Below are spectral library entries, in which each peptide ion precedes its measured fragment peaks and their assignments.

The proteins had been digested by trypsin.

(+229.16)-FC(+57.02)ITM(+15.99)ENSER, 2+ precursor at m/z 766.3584
154.059	3	?
158.090	2	y1-NH3
175.118	24	y1
176.159	2	?
186.152	2	?
188.158	2	?
213.086	2	?
230.169	19	whole tag
304.161	2	y2
349.242	3	a1
377.237	4	b1
488.206	2	y4-NH3
505.233	2	y4
533.364	2	?
537.267	1	b2
565.334	4	?
594.324	2	?
622.355	1	a3
650.349	4	b3
691.299	7	?
691.341	4	?
691.832	1	?
712.345	2	?
721.357	1	?
733.856	3	?
734.355	100	parent-CH4SO++
745.343	2	?
751.402	1	b4
757.856	2	?
758.350	3	?
775.319	3	?
818.360	2	y7-CH4SO
835.442	2	?
898.435	1	b5
963.484	2	b6-CH4SO
1027.482	2	b6
1091.471	2	y9-CH4SO
1155.474	2	y9
1310.587	2	?
1312.588	2	?
Reliability: 99%

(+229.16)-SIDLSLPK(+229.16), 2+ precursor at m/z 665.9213
117.130	14	?
136.075	20	?
137.111	17	?
163.084	14	?
173.148	14	?
176.157	24	?
186.152	40	?
230.168	57	whole tag
248.184	16	?
258.094	14	?
324.153	15	?
449.263	19	?
473.328	91	y2
474.325	40	?
545.312	100	b3
587.307	14	?
600.862	16	?
635.902	25	?
651.409	25	?
657.419	16	?
658.393	39	b4
673.444	42	y4
690.441	20	?
700.420	21	?
717.434	14	a5
727.424	19	b5-H2O
745.429	40	b5
768.514	14	y5-H2O
786.529	35	y5
840.491	28	b6-H2O
845.436	13	?
858.504	61	b6
859.519	18	?
901.549	23	y6
1101.675	14	?
1173.693	41	?
1174.711	33	?
1175.730	15	?
1176.705	15	?
1176.732	24	?
Reliability: 99%

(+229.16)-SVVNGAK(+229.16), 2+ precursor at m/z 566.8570
158.133	9	?
159.112	12	?
171.149	10	?
172.070	11	internal NG
173.149	23	?
175.155	28	?
186.151	22	?
188.159	37	?
230.169	100	whole tag
289.205	17	a1
317.200	23	b1
376.274	19	y1
388.275	30	a2
416.271	32	b2
447.313	10	y2
487.344	11	a3
504.336	31	y3
505.332	9	?
515.336	38	b3
557.850	22	parent-H2O++
558.344	25	parent-NH3++
601.345	8	y4-NH3
618.375	57	y4
629.380	28	b4
630.371	11	?
658.403	10	a5
686.400	17	b5
717.443	55	y5
728.412	10	?
729.445	15	a6
757.439	31	b6
758.433	14	?
775.451	21	?
816.512	26	y6
903.544	39	?
957.560	8	?
958.562	18	?
974.578	36	?
975.581	91	?
978.587	63	?
Reliability: 99%

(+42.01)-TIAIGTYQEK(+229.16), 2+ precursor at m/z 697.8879
136.074	34	imm(Y)
143.080	6	?
147.043	5	?
147.110	3	?
157.133	36	internal IA-CO
159.079	5	?
171.113	9	internal IG
173.148	6	?
181.098	4	?
185.127	11	internal IA
188.159	4	?
202.086	3	?
211.141	4	?
230.171	9	whole tag
239.138	54	b2-H2O
242.150	4	internal AIG
257.149	51	b2
300.189	7	a3
328.185	52	b3
376.276	23	y1
441.266	12	b4
498.292	4	b5
504.310	6	?
505.315	26	y2
525.798	4	?
581.328	5	b6-H2O
616.351	7	y3-NH3
633.375	41	y3
635.392	4	?
688.889	5	parent-H2O++
796.439	47	y4
875.442	3	?
897.488	26	y5
936.498	16	y6-H2O
937.491	21	y6-NH3
938.512	5	?
954.506	100	y6
1049.579	5	y7-H2O
1067.589	14	y7
1138.624	6	y8
Reliability: 99%